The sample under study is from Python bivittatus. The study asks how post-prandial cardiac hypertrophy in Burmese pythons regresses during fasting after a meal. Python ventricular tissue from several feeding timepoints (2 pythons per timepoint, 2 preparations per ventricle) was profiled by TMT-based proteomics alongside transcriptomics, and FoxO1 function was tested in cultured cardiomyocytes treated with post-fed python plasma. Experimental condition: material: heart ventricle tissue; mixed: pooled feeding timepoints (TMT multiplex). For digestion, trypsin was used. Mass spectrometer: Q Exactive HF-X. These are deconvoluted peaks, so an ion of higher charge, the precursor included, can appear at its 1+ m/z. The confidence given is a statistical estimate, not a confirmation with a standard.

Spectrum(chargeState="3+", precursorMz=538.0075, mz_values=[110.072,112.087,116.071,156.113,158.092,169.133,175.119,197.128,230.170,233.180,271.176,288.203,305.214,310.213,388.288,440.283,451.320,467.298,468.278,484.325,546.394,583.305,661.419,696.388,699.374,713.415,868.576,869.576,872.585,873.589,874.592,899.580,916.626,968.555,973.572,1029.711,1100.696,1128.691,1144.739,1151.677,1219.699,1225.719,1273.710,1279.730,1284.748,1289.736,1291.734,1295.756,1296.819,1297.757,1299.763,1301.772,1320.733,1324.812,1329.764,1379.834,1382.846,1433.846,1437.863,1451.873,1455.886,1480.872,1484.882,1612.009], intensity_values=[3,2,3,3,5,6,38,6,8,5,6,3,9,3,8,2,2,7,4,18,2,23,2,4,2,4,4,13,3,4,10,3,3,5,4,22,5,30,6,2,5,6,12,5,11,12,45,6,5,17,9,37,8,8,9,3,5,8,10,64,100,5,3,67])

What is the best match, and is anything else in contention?
1. [+304.2071]-YDLK[+304.2071]PVLR 99%

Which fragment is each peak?
prec 1612.009; y1 175.119; b4 1128.691; b2 583.305; y6 1029.711; y4 484.325; cleaved tag 305.214; b6 1324.812; y4-NH3 467.298; y7 1144.739; y2-NH3 271.176; a6 1296.819; y1-NH3 158.092; a4 1100.696; b1 468.278; b3 696.388; y5 916.626; y2 288.203; int(PVL) 310.213; immonium R-NH3 112.087; a1 440.283; int(DLK[+304.2071]) 661.419

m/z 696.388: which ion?
You are looking at b3 at m/z 696.388, which corresponds to the first 3 residues (YDL), charge 1+.

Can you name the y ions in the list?
y1, y2, y4, y5, y6 and y7.